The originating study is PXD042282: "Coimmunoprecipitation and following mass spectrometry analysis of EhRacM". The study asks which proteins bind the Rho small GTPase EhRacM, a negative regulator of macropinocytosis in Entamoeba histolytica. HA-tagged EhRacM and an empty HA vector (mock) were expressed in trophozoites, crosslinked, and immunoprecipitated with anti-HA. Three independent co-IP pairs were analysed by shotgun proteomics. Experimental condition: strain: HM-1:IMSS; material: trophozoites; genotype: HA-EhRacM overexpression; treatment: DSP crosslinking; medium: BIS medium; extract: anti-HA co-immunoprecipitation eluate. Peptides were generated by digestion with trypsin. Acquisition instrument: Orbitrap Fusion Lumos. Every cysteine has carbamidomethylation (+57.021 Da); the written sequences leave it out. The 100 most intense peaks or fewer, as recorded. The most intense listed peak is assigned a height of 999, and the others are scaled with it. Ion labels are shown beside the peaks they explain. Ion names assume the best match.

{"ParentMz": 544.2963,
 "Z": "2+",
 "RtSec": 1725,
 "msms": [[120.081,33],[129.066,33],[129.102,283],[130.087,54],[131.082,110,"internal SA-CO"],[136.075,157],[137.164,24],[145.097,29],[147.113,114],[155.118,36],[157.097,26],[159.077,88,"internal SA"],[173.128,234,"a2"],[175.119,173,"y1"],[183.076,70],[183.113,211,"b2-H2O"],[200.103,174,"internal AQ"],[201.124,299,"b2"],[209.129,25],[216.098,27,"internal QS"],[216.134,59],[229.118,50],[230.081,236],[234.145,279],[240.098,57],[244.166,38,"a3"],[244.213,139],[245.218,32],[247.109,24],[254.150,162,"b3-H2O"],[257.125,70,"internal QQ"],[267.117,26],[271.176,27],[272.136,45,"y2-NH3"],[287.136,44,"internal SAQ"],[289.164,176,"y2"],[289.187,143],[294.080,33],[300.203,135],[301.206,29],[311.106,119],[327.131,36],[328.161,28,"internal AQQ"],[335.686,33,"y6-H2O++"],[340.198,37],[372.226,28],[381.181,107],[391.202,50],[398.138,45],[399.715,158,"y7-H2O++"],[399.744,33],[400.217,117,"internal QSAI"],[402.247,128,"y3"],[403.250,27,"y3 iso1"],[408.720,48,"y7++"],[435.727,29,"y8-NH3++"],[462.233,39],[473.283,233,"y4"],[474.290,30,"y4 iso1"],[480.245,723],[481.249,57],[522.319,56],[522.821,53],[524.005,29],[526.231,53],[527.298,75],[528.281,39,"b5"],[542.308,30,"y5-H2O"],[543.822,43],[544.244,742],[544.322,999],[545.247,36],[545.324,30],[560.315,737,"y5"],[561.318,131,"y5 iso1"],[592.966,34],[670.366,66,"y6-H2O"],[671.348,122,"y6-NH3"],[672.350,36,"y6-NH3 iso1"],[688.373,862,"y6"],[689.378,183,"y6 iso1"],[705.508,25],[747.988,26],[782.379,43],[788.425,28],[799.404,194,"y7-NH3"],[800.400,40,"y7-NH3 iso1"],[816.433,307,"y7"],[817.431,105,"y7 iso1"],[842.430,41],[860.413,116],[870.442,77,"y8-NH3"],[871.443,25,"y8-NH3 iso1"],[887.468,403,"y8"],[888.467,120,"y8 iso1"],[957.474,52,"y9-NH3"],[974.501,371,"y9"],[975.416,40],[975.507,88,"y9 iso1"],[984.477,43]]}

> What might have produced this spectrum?
#1 LSAQQSAINR (prob. 0.99)

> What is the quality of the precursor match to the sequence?
Calculation gives m/z 544.2964, hence an error of -0.1 ppm.

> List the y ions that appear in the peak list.
y1, y2, y3, y4, y5, y6, y7, y8 and y9.

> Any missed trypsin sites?
It has none.

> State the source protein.
Ankyrin repeat protein, putative (EHI_155190, C4LW73), residues 544 to 553.